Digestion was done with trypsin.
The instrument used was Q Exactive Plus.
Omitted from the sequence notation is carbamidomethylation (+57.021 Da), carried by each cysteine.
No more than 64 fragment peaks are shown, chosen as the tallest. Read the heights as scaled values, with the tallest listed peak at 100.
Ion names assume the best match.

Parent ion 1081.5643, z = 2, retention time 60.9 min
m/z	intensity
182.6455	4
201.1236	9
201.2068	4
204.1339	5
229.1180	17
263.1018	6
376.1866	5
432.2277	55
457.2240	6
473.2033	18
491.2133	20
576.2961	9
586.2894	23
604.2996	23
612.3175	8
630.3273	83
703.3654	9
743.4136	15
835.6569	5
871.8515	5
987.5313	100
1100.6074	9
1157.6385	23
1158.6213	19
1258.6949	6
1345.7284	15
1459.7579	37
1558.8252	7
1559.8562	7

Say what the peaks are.
| m/z | ion |
|---|---|
| 204.13 | y(2)+ |
| 432.23 | y(4)+ |
| 630.33 | y(6)+ |
| 743.41 | y(7)+ |
| 987.53 | y(9)+ |
| 1100.61 | y(10)+ |
| 1157.64 | y(11)+ |
| 1258.69 | y(12)+ |
| 1345.73 | y(13)+ |
| 1459.76 | y(14)+ |
| 1558.83 | y(15)+ |
| 229.12 | b(2)+ |
| 376.19 | b(3)+ |
| 491.21 | b(4)+ |
| 604.30 | b(5)+ |
| 703.37 | b(6)+ |
| 612.32 | y(6)-H2O+ |
| 473.20 | b(4)-H2O+ |
| 586.29 | b(5)-H2O+ |
| 201.12 | a(2)+ |
| 263.10 | int FD |

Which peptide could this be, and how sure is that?
EVFDLVNSTGLPFLPTPMGK (99%)

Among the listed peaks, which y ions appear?
y2, y4, y6, y7, y9, y10, y11, y12, y13, y14 and y15.

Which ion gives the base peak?
For m/z 987.5313, the assignment is y(9)+: the last 9 residues (PFLPTPMGK), charge 1+.

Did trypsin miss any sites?
No, none.

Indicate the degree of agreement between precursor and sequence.
Error in ppm: +0.5 (calculated m/z 1081.5637).